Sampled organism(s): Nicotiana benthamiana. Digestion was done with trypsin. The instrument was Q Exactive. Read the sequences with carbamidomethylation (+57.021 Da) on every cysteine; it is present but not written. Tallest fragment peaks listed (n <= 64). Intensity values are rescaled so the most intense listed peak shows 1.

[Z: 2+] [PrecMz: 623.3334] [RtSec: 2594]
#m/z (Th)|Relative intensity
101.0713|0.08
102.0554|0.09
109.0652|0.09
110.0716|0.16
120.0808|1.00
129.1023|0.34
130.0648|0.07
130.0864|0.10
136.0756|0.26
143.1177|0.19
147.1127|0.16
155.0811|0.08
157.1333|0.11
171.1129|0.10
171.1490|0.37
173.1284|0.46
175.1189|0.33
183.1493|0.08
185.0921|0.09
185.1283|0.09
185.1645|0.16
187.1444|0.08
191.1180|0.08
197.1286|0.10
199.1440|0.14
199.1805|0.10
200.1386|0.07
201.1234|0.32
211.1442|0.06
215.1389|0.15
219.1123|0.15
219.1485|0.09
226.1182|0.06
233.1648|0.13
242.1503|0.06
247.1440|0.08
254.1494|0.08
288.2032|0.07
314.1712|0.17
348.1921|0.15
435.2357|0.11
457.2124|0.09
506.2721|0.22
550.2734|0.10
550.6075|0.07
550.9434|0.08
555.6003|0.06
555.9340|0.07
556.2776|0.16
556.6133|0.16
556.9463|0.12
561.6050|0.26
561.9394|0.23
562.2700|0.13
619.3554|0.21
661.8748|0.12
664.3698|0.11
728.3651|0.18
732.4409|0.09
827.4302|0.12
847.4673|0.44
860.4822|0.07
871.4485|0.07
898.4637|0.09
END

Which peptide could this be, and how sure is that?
{"SLFAVSAIM[Oxidation]YK": 0.99}

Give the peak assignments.
120.0808 immonium F
129.1023 y1-H2O
130.0864 y1-NH3
136.0756 immonium Y
147.1127 y1
173.1284 a2
201.1234 b2
348.1921 b3
457.2124 y3
664.3698 y6-CH4SO
728.3651 y6
827.4302 y7
898.4637 y8

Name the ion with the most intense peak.
The m/z 120.0808 peak is immonium F, meaning the immonium ion of phenylalanine.